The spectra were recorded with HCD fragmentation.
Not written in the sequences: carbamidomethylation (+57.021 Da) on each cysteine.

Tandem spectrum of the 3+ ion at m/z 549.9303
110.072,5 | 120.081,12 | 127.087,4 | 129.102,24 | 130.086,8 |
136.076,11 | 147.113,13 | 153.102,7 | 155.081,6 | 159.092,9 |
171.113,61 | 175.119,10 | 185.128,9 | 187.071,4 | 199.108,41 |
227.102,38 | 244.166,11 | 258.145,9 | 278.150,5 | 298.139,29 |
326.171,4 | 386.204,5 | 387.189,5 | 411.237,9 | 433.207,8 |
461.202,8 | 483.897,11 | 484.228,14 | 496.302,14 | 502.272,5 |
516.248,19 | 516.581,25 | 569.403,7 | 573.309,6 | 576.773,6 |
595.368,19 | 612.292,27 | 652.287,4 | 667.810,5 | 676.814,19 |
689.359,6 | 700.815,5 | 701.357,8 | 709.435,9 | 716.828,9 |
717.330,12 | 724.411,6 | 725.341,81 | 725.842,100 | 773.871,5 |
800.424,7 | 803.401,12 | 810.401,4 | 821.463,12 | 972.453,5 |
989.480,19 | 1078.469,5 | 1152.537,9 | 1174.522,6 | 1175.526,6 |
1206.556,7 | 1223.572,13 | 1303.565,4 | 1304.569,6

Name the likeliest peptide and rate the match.
TPPEAYWNREQEK
Conf.: 99%

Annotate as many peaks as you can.
129.102 → y1-H2O
130.086 → y1-NH3
136.076 → immonium Y
147.113 → y1
159.092 → immonium W
171.113 → a2
199.108 → b2
227.102 → internal PE
258.145 → y2-H2O
278.150 → b3-H2O
298.139 → internal PEA
386.204 → y3-H2O
387.189 → y3-NH3
461.202 → internal PEAY
483.897 → y11+++
484.228 → y11+++ M+1
516.248 → y12+++
516.581 → y12+++ M+1
576.773 → y8++
612.292 → y9++
667.810 → y10-H2O++
676.814 → y10++
689.359 → y5
716.828 → y11-NH3++
717.330 → y11-NH3++ M+1
725.341 → y11++
725.842 → y11++ M+1
773.871 → y12++
803.401 → y6
972.453 → y7-NH3
989.480 → y7
1152.537 → y8
1206.556 → y9-NH3
1223.572 → y9